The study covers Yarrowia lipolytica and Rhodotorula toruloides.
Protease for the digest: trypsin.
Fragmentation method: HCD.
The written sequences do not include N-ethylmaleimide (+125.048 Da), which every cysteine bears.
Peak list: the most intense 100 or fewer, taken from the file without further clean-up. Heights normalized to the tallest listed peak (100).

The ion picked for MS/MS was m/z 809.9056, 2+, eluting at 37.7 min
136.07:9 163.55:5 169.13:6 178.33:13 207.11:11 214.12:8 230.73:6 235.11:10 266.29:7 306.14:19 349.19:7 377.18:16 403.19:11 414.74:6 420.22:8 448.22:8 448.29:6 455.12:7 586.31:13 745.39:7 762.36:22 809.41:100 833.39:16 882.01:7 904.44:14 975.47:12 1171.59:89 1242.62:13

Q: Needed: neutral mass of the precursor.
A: 1617.797 Da, from (m/z − 1.00728) × 2.

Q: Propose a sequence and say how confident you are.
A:
  YAAAAPVAAAGGAAEETK, 0.99

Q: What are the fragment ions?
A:
y13 1171.59
y8 762.36
b3 306.14
b4 377.18
y9 833.39
y10 904.44
y13++ 586.31
b15 1242.62
y11 975.47
a2 207.11
b2 235.11
immonium Y 136.07
a5 420.22
b5 448.22
int AAA 214.12
a4 349.19

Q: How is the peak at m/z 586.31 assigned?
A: It is y13++ at m/z 586.31: the last 13 residues (PVAAAGGAAEETK), charge 2+.